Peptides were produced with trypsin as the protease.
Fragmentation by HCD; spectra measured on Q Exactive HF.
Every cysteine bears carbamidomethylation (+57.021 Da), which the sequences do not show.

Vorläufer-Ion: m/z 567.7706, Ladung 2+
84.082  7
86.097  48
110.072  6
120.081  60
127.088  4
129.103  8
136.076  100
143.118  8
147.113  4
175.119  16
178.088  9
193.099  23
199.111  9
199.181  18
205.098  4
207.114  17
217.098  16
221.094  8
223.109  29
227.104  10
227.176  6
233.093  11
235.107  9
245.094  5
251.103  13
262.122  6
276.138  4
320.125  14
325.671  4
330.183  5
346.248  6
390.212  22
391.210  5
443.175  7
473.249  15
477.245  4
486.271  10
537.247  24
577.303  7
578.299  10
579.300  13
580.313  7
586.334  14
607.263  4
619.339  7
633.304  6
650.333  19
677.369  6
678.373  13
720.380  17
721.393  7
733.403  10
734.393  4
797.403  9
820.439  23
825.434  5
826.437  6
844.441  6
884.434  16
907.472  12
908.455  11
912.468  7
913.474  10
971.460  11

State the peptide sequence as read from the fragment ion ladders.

Given a precursor m/z of 567.7706 and a charge of 2+, the neutral mass equals 1133.527 Da.

y series | from C-terminus | start H2O + H+ (19.018):
y1 175.119: +156.101 = R
y? 390.212: +215.093 = maybe N + T, or Q + S; order not shown
y? 537.247: +147.035 = M(+15.99)
y? 650.333: +113.086 = L/I
y? 797.403: +147.070 = F
y? 884.434: +87.031 = S
y? 971.460: +87.026 = S
From: last y ion; to: whole peptide (MH+); difference: 163.07 = Y

That gives YSSFLM(+15.99)[gap 215.093]R; these steps do not settle the rest. L is written for L/I.

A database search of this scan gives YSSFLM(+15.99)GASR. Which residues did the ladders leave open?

- GAS: calculated 215.091, observed 215.093
Its calculated mass is 1133.518 Da, and the precursor gives 1133.527.

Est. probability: 99%
Annotation:
- 136.076: Imm-Y
- 120.081: Imm-F
- 86.097: Imm-L/I
- 223.109: a2
- 537.247: y5
- 820.439: y8-CH4SO
- 390.212: y4
- 650.333: y6
- 207.114: int(SF-CO)
- 175.119: y1
- 217.098: int(SF-H2O)
- 884.434: y8
- 473.249: y5-CH4SO
- 586.334: y6-CH4SO
- 320.125: b3-H2O
- 251.103: b2
- 907.472: y9-CH4SO
- 233.093: b2-H2O
- 971.460: y9
- 733.403: y7-CH4SO
- 235.107: int(SF)
- 797.403: y7
- 633.304: y6-NH3
- 325.671: y6 2+